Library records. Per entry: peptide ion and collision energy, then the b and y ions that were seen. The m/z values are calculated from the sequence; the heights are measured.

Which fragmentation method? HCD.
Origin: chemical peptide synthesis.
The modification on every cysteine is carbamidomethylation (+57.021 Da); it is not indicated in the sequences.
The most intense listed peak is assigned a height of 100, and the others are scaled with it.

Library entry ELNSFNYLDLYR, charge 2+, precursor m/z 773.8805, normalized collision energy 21
175.119 19 y(1)
243.134 19 b(2)
338.182 27 y(2)
357.177 15 b(3)
444.209 12 b(4)
451.266 19 y(3)
552.280 3 y(8)++
566.293 50 y(4)
591.277 10 b(5)
595.796 2 y(9)++
652.817 40 y(10)++
679.377 50 y(5)
705.320 5 b(6)
709.359 4 y(11)++
842.441 45 y(6)
868.384 6 b(7)
956.484 100 y(7)
981.468 4 b(8)
1096.495 4 b(9)
1103.552 47 y(8)
1190.584 38 y(9)
1209.579 3 b(10)
1304.627 31 y(10)
1372.642 2 b(11)

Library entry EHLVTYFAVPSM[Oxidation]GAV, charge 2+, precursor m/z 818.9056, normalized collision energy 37
118.086 7 y(1)
189.123 5 y(2)
246.145 3 y(3)
267.109 67 b(2)
380.193 100 b(3)
393.180 10 y(4)
479.261 31 b(4)
481.243 4 b(8)++
577.265 65 y(6)
580.309 18 b(5)
676.333 3 y(7)
743.372 19 b(6)
890.441 24 b(7)
961.478 38 b(8)
1060.546 14 b(9)

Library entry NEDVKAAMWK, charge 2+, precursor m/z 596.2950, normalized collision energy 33
147.113 88 y(1)
244.093 88 b(2)
333.192 67 y(2)
359.120 81 b(3)
367.705 10 y(6)++
417.239 21 y(7)++
430.203 10 b(8)++
458.188 19 b(4)
464.233 25 y(3)
474.752 33 y(8)++
523.242 4 b(9)++
535.270 35 y(4)
539.273 100 y(9)++
586.283 4 b(5)
606.307 77 y(5)
657.320 8 b(6)
728.357 19 b(7)
734.402 71 y(6)
833.470 38 y(7)
859.398 21 b(8)
948.497 60 y(8)
1045.477 6 b(9)
1077.540 6 y(9)

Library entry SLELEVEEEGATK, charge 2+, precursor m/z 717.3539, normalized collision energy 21
147.113 7 y(1)
201.123 56 b(2)
248.160 15 y(2)
319.198 7 y(3)
330.166 84 b(3)
376.219 19 y(4)
443.250 40 b(4)
496.233 1 y(9)++
505.262 16 y(5)
552.775 6 y(10)++
572.293 46 b(5)
617.296 32 y(11)++
634.304 32 y(6)
671.361 32 b(6)
673.838 4 y(12)++
763.347 88 y(7)
800.404 11 b(7)
862.415 95 y(8)
929.446 7 b(8)
991.458 100 y(9)
1058.489 8 b(9)
1104.542 71 y(10)
1115.510 5 b(10)
1186.547 7 b(11)
1233.584 44 y(11)
1287.595 4 b(12)

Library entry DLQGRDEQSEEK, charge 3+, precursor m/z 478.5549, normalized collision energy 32
147.113 20 y(1)
229.118 17 b(2)
276.155 22 y(2)
357.177 1 b(3)
492.230 12 y(4)
539.244 71 y(9)++
603.273 100 y(10)++
620.289 5 y(5)
659.815 1 y(11)++
749.331 5 y(6)
814.369 1 b(7)
864.358 1 y(7)

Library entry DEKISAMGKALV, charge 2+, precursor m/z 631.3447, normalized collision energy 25
231.170 22 y(2)
373.172 33 b(3)
486.256 56 b(4)
487.324 22 y(5)
509.310 56 y(10)++
516.263 67 b(10)++
572.805 100 b(11)++
573.831 67 y(11)++
618.364 22 y(6)
644.325 11 b(6)
689.401 11 y(7)
775.365 22 b(7)
776.433 78 y(8)
889.518 44 y(9)
960.482 11 b(9)
1031.519 22 b(10)

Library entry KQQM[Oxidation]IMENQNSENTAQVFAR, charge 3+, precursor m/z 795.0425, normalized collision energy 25
175.119 29 y(1)
246.156 43 y(2)
393.224 57 y(3)
492.293 43 y(4)
574.265 29 b(9)++
620.352 57 y(5)
631.287 43 b(10)++
645.339 29 b(5)
674.803 43 b(11)++
691.389 57 y(6)
776.379 43 b(6)
792.436 43 y(7)
846.869 29 b(14)++
905.422 43 b(7)
906.479 100 y(8)
1019.465 14 b(8)
1035.522 29 y(9)
1063.983 29 y(18)++
1122.554 57 y(10)
1128.013 71 y(19)++
1147.523 14 b(9)
1236.597 43 y(11)
1261.566 14 b(10)

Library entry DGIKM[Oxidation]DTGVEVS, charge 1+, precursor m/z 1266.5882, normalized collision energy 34
286.140 72 b(3)
334.161 6 y(3)
414.235 55 b(4)
561.270 100 b(5)
676.297 97 b(6)
706.325 4 y(7)
777.345 91 b(7)
834.366 34 b(8)
853.361 12 y(8)
933.435 76 b(9)
981.456 34 y(9)
1062.477 58 b(10)
1151.561 24 y(11)
1161.546 48 b(11)

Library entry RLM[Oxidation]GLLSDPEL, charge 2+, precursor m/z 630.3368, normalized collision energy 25
132.102 6 y(1)
261.145 2 y(2)
350.712 3 b(6)++
358.197 68 y(3)
417.228 3 b(3)
451.742 7 b(8)++
473.224 8 y(4)
500.268 23 b(9)++
560.256 3 y(5)
564.790 13 b(10)++
587.333 14 b(5)
673.340 3 y(6)
700.417 21 b(6)
787.449 15 b(7)
902.476 100 b(8)
999.529 3 b(9)
1128.572 15 b(10)

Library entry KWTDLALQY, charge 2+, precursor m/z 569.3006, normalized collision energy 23
182.081 53 y(1)
310.140 34 y(2)
315.182 2 b(2)
358.192 10 b(6)++
414.734 30 b(7)++
416.229 4 b(3)
423.224 9 y(3)
478.764 13 b(8)++
494.261 5 y(4)
531.256 3 b(4)
607.345 1 y(5)
644.340 19 b(5)
715.377 100 b(6)
828.461 86 b(7)
956.520 71 b(8)

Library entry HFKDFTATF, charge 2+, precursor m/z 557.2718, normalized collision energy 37
166.086 100 y(1)
267.134 55 y(2)
285.135 55 b(2)
338.171 3 y(3)
388.690 6 b(6)++
413.230 6 b(3)
424.208 6 b(7)++
474.732 3 b(8)++
528.257 16 b(4)
675.325 10 b(5)
776.373 14 b(6)
829.409 14 y(7)
847.410 14 b(7)
948.457 4 b(8)

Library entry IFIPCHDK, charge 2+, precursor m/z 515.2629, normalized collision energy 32
147.113 4 y(1)
261.160 80 b(2)
262.140 2 y(2)
328.645 12 y(5)++
374.244 2 b(3)
385.187 6 y(6)++
399.199 21 y(3)
559.229 10 y(4)
656.282 100 y(5)
769.366 27 y(6)
916.435 9 y(7)

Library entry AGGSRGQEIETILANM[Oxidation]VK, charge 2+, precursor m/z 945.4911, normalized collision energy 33
147.113 50 y(1)
246.181 45 y(2)
393.217 27 y(3)
507.260 23 y(4)
543.762 68 b(11)++
578.297 27 y(5)
600.304 50 b(12)++
656.846 41 b(13)++
691.381 18 y(6)
692.365 18 b(14)++
743.343 41 b(8)
822.904 32 b(16)++
856.427 27 b(9)
985.470 59 b(10)
1086.517 68 b(11)
1199.601 100 b(12)
1312.686 91 b(13)
1383.723 59 b(14)
1497.766 41 b(15)

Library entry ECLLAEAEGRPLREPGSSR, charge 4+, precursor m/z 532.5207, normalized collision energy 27
290.081 7 b(2)
403.165 3 b(3)
404.558 3 y(11)+++
471.252 9 y(13)+++
514.266 27 y(14)+++
537.945 100 y(15)+++
575.639 74 y(16)+++
613.334 50 y(17)+++
666.678 3 y(18)+++